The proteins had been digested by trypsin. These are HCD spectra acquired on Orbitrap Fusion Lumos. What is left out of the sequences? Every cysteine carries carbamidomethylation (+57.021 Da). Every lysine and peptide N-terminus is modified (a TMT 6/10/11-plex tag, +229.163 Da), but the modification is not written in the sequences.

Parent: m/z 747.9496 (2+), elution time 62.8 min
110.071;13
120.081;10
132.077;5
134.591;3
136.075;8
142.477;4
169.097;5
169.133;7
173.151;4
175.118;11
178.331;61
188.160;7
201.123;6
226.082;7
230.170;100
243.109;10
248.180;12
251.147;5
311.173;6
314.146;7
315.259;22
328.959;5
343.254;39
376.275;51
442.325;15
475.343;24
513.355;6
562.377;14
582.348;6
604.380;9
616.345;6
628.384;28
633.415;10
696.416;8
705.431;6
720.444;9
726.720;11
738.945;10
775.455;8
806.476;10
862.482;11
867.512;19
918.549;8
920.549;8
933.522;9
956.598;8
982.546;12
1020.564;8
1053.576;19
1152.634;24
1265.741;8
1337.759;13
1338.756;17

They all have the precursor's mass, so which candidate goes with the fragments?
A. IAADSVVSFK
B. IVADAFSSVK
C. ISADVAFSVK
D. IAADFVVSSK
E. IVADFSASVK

E

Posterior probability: 0.99
Matched peaks:
ion	m/z
imm. F	120.081
whole tag	230.170
a1	315.259
b1	343.254
y1	376.275
b2	442.325
y2	475.343
b3	513.355
y3	562.377
b4	628.384
y4	633.415
y5	720.444
precursor-18^2	738.945
b5	775.455
b6	862.482
y6	867.512
b7	933.522
y7	982.546
b8	1020.564
y8	1053.576
y9	1152.634